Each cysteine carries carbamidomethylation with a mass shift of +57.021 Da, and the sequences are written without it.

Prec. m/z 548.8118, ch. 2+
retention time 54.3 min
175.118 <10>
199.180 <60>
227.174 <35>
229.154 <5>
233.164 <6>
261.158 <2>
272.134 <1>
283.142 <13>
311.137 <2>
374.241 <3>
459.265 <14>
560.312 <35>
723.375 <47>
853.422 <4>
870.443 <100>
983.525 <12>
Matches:
#1 ILFYTGINR (prob. 99%)
Mods: none | Error: +1.2 ppm | Share of listed intensity explained: 99% | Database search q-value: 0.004 | Observed mass: 1095.609 Da
Marked peaks:
175.118 y1
199.180 a2
227.174 b2
233.164 LF-CO internal
261.158 LF internal
272.134 y2-NH3
283.142 FY-CO internal
311.137 FY internal
374.241 b3
459.265 y4
560.312 y5
723.375 y6
853.422 y7-NH3
870.443 y7
983.525 y8

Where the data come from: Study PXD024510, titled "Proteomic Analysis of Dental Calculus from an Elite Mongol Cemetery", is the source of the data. Shotgun palaeoproteomics of ancient human dental calculus from Mongol-era elite individuals in permafrost burials was used to detect dietary proteins, especially milk proteins from yak, horse, cattle and sheep/goat. Calculus from 11 adult individuals was analysed, one run per individual, with no experimental groups. Sample conditions: organism: Homo sapiens; material: dental calculus (archaeological); extract: SP3 protein extraction, trypsin digest. Protein cleavage by trypsin.